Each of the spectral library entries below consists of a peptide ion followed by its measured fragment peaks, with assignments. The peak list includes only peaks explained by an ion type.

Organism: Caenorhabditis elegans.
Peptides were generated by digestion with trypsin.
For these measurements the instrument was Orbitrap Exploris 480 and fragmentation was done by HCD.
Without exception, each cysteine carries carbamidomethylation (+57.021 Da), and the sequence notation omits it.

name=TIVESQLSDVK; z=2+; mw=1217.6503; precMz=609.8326
MZ,RA %,annotation
129.102,2,y1-18
130.086,2,y1-17
147.113,3,y1
187.143,100,a2
197.128,1,b2-18
201.123,6,LS internal
215.138,42,b2
216.097,1,SQ internal
229.118,7,VE internal
246.180,6,y2
314.204,4,b3
316.148,2,VES internal
329.179,1,SQL internal
361.205,2,y3
443.245,1,b4
444.208,2,VESQ internal
448.237,7,y4
458.225,1,ESQL internal
493.759,1,y9-18^2+
502.762,1,y9^2+
561.326,5,y5
672.357,1,y6-17
689.378,3,y6
776.411,21,y7
887.433,3,y8-18
905.453,25,y8
986.518,2,y9-18
987.500,1,y9-17
1004.521,55,y9
//
Chance of being right: 99%

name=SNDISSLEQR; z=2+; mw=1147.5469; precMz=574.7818
MZ,RA %,annotation
129.112,10,imm. R
175.119,59,y1
202.082,21,b2
300.080,13,b3-17
303.175,20,y2
317.109,42,b3
545.304,11,y4
632.340,25,y5
719.366,100,y6
832.463,23,y7
947.487,23,y8
//
Chance of being right: 99%

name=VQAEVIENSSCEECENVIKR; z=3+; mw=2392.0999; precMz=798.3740
MZ,RA %,annotation
175.118,41,y1
200.103,15,QA internal
200.137,13,a2
201.087,24,AE internal
211.108,45,b2-17
228.133,100,b2
299.170,28,b3
300.156,36,AEV internal
303.214,27,y2
416.294,20,y3
428.210,26,b4
755.829,24,y12^2+
792.366,15,p-18^3+
868.365,18,y14-18^2+
877.376,52,y14^2+
918.493,19,y7
933.918,53,y15^2+
983.473,27,y16^2+
1047.507,17,y8
1047.982,29,y17^2+
1074.969,23,y18-17^2+
1083.499,89,y18^2+
1423.607,28,y11
1624.678,19,y13
1753.765,22,y14
//
Chance of being right: 99%

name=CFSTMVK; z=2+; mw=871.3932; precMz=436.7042
MZ,RA %,annotation
120.080,42,imm. F
129.102,47,y1-18
130.086,38,y1-17
133.042,46,a1
147.112,65,y1
246.180,24,y2
280.110,100,a2
302.114,23,STM-18 internal
308.106,8,b2
320.127,18,STM internal
377.220,19,y3
419.194,12,STMV internal
478.175,9,b4-18
478.266,12,y4
565.298,82,y5
712.365,23,y6
//
Chance of being right: 99%